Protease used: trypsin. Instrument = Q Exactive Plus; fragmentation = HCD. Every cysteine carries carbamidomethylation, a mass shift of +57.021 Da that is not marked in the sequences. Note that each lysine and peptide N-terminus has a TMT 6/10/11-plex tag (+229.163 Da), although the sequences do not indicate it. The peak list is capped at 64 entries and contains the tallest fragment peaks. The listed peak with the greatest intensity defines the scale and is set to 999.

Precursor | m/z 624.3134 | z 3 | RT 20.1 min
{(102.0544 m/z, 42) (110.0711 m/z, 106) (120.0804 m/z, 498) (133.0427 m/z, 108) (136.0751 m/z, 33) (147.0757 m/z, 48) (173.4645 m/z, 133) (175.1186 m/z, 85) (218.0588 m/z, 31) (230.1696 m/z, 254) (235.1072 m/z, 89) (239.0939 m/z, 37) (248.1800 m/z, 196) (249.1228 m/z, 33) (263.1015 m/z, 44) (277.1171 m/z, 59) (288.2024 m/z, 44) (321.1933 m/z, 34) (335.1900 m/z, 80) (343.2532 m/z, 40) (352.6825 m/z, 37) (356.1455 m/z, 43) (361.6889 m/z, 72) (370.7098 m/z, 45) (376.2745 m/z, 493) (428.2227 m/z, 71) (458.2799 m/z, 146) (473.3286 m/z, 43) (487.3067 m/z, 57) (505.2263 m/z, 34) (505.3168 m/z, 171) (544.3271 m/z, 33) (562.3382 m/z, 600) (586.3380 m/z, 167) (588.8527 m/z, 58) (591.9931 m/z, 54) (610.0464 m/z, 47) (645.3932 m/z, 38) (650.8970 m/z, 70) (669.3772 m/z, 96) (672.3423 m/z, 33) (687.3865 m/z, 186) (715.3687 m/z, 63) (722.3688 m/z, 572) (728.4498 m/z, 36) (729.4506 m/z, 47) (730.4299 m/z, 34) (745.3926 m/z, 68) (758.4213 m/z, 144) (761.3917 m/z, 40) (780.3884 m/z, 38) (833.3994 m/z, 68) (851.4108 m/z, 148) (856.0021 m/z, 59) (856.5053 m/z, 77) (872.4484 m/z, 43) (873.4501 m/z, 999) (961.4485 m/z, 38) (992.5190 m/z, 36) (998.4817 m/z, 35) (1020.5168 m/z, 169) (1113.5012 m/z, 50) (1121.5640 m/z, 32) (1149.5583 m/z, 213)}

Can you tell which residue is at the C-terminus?
Lysine, written K.

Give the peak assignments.
| m/z | ion |
|---|---|
| 376.27 | y(1) +K |
| 505.32 | y(2) +Q[+0.9840] |
| 562.34 | y(3) +G |
| 722.37 | y(4) +C |
| 361.69 | y(4)(2+) |
| 851.41 | y(5) +E |
| 998.48 | y(6) +F |
| 1113.50 | y(7) +D |
| 343.25 | b(1) +L |
| 458.28 | b(2) +D |
| 586.34 | b(3) +Q |
| 687.39 | b(4) +T |
| 758.42 | b(5) +A |
| 873.45 | b(6) +D |
| 1020.52 | b(7) +F |
| 1149.56 | b(8) +E |
| 487.31 | y(2)-18 |
| 544.33 | y(3)-18 |
| 833.40 | y(5)-18 |
| 669.38 | b(4)-18 |
| 730.43 | a(5) |
| 992.52 | a(7) |
| 1121.56 | a(8) |
| 218.06 | int. CG |
| 235.11 | int. DF-28 |
| 249.12 | int. FE-28 |
| 263.10 | int. DF |
| 277.12 | int. FE |
| 102.05 | imm. E |
| 120.08 | imm. F |
| 133.04 | imm. C(cam) |
| 230.17 | tag ion |

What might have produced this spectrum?
LDQTADFECGQ[+0.9840]K
ID confidence: 99%
Not ruled out: nothing close